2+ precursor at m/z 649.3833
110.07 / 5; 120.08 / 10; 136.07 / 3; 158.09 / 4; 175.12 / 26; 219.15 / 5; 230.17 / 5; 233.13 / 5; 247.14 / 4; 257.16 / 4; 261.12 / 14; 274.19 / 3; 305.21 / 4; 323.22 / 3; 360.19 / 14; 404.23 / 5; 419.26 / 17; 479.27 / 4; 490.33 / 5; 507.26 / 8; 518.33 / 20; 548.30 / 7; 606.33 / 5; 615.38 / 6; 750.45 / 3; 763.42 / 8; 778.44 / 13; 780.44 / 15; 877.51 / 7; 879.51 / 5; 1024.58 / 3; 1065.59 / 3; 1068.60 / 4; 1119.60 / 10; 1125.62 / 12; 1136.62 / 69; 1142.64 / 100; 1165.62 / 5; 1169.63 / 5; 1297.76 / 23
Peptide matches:
#1 (+304.21)-NVPYVFVR [0.99]
Modifications: a TMTpro tag on the N-terminus
Molecular formula: C56[13C]7H97N13[15N]2O14
Precursor mass error: +0.4 ppm
Cleavages seen: 7 of 7
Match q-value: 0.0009
Protein match: NHP2-like protein 1 (SNU13, P55769)
Residues: 77-84
Protein's organism: Homo sapiens
Peak identities: y(1) = 175.12 | y(2) = 274.19 | y(6) = 780.44 | y(7) = 879.51 | b(1) = 419.26 | b(2) = 518.33 | b(3) = 615.38 | b(4) = 778.44 | b(5) = 877.51 | b(6) = 1024.58 | y(1)-NH3 = 158.09 | y(2)-NH3 = 257.16 | y(3)-NH3 = 404.23 | y(6)-NH3 = 763.42 | a(2) = 490.33 | a(4) = 750.45 | p = 1297.76 | int VPY = 360.19 | int PYVF = 507.26 | int PYVFV = 606.33 | immonium F = 120.08 | tag ion = 305.21

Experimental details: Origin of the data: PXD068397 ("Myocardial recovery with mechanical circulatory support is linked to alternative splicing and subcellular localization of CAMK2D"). The sample analysed here came from Homo sapiens. The proteins had been digested by trypsin. Mass spectrometer: Q Exactive HF-X. Charge deconvolution was applied to those fragments whose charge was readable.